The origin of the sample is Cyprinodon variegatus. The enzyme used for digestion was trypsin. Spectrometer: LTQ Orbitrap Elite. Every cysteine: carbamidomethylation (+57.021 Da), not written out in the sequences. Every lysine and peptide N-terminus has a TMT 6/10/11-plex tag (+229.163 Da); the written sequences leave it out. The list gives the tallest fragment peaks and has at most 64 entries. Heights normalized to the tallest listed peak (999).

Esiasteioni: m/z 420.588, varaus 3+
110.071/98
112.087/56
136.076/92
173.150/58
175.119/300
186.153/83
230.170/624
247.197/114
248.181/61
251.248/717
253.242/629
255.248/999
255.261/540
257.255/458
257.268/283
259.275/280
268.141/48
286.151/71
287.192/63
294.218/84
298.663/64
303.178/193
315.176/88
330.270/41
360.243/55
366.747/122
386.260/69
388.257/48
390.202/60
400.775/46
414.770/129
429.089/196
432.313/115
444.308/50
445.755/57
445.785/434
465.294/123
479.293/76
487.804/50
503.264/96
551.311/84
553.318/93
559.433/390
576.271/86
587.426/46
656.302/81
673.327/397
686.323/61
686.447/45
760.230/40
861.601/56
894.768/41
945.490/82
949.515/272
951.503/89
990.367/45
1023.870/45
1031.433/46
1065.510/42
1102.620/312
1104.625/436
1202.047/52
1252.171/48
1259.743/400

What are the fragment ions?
112.087: imm R-NH3
175.119: y(1)
230.170: intact tag
286.151: y(2)-NH3
294.218: b(1)++
303.178: y(2)
386.260: b(3)++
414.770: b(4)++
479.293: b(5)++
559.433: a(1)
576.271: y(5)
587.426: b(1)
656.302: y(6)-NH3
673.327: y(6)
1259.743: precursor

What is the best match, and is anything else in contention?
- KPSGEQR | very strong, 99%

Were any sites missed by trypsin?
It has none.

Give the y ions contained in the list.
y1, y2, y5 and y6.